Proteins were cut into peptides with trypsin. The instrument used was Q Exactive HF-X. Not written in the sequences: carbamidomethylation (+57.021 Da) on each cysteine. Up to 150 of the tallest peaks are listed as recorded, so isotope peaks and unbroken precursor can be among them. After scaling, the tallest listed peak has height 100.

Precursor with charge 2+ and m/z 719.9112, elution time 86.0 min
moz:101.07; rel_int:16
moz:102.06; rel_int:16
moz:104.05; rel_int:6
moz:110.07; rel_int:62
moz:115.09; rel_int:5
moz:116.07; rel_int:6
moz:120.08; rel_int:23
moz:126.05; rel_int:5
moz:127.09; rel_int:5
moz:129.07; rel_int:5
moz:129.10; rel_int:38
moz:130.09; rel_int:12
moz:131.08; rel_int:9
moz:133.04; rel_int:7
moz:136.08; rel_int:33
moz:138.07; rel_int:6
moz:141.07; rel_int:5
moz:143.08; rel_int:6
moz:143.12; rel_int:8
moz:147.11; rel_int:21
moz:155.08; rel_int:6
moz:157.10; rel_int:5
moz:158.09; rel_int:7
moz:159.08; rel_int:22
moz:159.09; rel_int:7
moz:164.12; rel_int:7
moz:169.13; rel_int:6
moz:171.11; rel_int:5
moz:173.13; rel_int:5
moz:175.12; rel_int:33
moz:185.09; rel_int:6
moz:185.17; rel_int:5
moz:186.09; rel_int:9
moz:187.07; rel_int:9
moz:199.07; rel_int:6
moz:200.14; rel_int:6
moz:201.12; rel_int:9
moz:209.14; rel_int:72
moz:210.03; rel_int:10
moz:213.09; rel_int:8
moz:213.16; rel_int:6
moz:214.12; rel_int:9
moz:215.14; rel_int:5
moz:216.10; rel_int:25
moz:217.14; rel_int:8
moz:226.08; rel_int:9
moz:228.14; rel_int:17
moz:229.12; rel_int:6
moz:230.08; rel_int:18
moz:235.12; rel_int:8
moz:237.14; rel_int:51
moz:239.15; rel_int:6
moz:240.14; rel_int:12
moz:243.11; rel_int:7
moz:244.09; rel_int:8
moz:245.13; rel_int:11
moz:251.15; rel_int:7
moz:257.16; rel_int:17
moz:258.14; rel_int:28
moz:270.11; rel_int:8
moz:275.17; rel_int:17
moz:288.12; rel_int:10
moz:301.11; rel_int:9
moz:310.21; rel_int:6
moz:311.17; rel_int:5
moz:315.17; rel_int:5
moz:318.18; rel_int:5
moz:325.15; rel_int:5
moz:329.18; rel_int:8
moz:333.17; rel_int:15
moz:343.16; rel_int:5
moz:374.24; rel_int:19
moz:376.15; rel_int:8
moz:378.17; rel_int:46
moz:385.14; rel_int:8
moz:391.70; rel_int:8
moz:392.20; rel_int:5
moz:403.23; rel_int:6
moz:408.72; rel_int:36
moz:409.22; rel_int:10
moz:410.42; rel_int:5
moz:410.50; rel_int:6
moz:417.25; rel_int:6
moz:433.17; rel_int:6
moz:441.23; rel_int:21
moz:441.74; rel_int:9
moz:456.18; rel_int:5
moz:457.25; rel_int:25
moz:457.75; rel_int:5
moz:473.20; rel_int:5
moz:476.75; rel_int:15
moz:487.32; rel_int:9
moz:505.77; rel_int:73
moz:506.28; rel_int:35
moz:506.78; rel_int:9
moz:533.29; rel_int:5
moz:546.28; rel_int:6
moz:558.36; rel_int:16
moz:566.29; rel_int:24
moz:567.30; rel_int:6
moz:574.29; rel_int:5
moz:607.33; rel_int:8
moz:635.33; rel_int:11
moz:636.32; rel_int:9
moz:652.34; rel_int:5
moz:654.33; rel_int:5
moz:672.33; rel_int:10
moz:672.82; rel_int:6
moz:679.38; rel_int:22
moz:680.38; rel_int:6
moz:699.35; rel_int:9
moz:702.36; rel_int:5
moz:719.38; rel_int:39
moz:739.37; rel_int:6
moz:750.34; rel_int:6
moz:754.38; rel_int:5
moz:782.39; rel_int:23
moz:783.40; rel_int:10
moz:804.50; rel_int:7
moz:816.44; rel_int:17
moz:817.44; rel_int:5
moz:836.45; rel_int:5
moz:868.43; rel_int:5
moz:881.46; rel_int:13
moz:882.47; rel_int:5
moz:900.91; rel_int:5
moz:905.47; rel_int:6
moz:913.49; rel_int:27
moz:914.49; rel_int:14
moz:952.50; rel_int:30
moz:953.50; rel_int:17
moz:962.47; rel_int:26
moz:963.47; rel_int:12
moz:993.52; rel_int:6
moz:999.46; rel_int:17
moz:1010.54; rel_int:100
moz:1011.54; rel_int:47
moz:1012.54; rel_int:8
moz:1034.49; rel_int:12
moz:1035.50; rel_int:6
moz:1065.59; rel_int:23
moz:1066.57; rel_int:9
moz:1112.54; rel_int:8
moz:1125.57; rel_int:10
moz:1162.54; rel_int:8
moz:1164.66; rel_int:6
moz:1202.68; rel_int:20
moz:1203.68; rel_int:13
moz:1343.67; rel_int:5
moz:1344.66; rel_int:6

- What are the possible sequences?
  HVNNGLFVALVQK (99%)

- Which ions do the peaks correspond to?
  - 101.07: imm(Q)
- 110.07: imm(H)
- 120.08: imm(F)
- 129.10: y1-H2O
- 130.09: y1-NH3
- 147.11: y1
- 209.14: a2
- 237.14: b2
- 257.16: y2-H2O
- 258.14: y2-NH3
- 275.17: y2
- 318.18: int. GLF
- 333.17: b3-H2O
- 374.24: y3
- 391.70: b7(2+)
- 392.20: b7(2+) M+1
- 417.25: int. GLFV
- 441.23: b8(2+)
- 441.74: b8(2+) M+1
- 476.75: b9(2+)
- 487.32: y4
- 533.29: b10(2+)
- 558.36: y5
- 607.33: a6
- 635.33: b6
- 782.39: b7
- 783.40: b7 M+1
- 804.50: y7
- 881.46: b8
- 882.47: b8 M+1
- 952.50: b9
- 953.50: b9 M+1
- 1065.59: b10
- 1164.66: b11
- 1202.68: y11
- 1203.68: y11 M+1

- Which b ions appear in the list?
  b2, b6, b7, b8, b9, b10 and b11.

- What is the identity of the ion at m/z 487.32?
  mz=487.32; ion=y4; description=the last 4 residues (LVQK), charge 1+

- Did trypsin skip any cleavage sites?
  Missed cleavages: none.

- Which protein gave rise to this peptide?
  PDZ domain-containing protein (DPMN_083918, A0A9D3Y9V6, Dreissena polymorpha), residues 131 to 143.